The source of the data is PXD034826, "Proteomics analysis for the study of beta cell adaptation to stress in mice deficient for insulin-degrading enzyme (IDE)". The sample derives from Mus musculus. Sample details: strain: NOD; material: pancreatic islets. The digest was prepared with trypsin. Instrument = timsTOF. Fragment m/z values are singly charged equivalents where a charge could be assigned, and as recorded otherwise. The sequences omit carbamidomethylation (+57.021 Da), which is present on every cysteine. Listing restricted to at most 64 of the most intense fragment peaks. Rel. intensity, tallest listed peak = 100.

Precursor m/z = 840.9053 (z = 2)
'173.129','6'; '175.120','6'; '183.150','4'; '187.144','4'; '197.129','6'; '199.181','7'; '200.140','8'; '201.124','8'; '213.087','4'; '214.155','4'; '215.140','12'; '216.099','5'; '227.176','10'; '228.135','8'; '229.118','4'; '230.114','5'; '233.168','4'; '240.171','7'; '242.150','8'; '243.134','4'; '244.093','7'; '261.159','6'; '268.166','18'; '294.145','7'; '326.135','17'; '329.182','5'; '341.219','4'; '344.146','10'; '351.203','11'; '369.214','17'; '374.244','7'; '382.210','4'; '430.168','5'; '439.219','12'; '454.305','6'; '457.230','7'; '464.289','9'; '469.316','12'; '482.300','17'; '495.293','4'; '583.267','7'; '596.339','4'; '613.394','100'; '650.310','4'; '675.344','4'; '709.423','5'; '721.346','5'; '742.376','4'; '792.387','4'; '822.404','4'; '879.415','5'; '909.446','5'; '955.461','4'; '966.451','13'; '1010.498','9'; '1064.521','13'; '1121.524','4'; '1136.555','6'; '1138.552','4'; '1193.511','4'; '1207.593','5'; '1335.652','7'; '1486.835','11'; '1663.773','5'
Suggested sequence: QDWLQTSFWGGDLK
Match confidence: 0.90
PTMs: none | Formula: C78H109N19O23 | Precursor error: +1.0 ppm | Intensity explained: 9% | Organism: Mus musculus | Observed mass: 1679.796 Da
Marked peaks: 1010.50 y9, 244.09 b2, 909.45 y8, 430.17 b3, 216.10 a2, 1138.55 y10, 675.34 y6, 1121.52 y10-NH3, 822.40 y7